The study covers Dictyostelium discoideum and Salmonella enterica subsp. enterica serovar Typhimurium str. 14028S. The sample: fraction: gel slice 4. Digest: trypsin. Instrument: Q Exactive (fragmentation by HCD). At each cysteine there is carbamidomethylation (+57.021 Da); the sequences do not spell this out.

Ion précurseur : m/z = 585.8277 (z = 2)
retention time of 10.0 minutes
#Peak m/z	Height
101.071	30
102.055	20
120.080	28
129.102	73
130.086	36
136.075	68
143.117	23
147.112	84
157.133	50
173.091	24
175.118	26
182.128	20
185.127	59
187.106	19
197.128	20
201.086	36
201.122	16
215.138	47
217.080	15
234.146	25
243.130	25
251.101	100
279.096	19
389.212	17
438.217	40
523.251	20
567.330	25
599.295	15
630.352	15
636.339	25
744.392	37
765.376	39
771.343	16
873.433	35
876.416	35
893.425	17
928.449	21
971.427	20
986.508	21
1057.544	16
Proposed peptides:
1. LALENLQNQK	99%
Theoretical neutral mass: 1169.6404 Da
Precursor error: +0.4 ppm
Explained intensity: 39%
Backbone bonds with an ion: 7 of 9
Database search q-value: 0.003
Protein's organism: Dictyostelium discoideum
Measured neutral mass: 1169.641 Da
Assignments:
| m/z | ion |
|---|---|
| 101.07 | imm Q |
| 102.06 | imm E |
| 129.10 | y(1)-H2O |
| 130.09 | y(1)-NH3 |
| 147.11 | y(1) |
| 157.13 | a(2) |
| 185.13 | b(2) |
| 389.21 | y(3) |
| 630.35 | y(5) |
| 744.39 | y(6) |
| 873.43 | y(7) |
| 986.51 | y(8) |
| 1057.54 | y(9) |